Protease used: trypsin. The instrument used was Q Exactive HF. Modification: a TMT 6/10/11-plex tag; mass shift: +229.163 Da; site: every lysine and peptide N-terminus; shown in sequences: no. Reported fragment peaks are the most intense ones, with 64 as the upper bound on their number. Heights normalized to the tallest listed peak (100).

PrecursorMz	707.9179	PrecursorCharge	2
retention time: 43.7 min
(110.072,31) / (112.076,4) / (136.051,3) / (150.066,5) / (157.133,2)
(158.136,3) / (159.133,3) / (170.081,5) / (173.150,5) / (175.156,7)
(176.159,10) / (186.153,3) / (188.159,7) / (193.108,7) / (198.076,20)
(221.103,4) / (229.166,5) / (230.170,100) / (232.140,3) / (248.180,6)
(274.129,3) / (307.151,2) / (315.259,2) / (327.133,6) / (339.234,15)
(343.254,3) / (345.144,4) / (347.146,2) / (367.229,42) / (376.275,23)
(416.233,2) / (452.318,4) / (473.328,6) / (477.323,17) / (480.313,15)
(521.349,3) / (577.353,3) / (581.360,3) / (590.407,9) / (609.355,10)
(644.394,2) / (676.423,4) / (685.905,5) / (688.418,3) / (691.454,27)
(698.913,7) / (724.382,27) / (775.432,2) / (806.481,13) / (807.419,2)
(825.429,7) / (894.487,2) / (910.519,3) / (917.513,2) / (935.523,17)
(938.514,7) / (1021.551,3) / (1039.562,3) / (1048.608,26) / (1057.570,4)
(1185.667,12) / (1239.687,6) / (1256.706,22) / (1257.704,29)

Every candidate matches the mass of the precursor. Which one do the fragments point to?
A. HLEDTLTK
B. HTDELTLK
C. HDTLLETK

Chosen: A (HLEDTLTK). Matched fragment ions of the b and y series: 14 for A, 6 for B and 6 for C.

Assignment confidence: 99%
Assignments:
Imm-H	110.072
tag ion	230.170
a1	339.234
b1	367.229
y1	376.275
a2	452.318
y2	477.323
b2	480.313
a3	581.360
y3	590.407
b3	609.355
y4	691.454
parent-18^2	698.913
b4	724.382
y5	806.481
b5-18	807.419
b5	825.429
a6	910.519
y6-18	917.513
y6	935.523
b6	938.514
b7-18	1021.551
b7	1039.562
y7	1048.608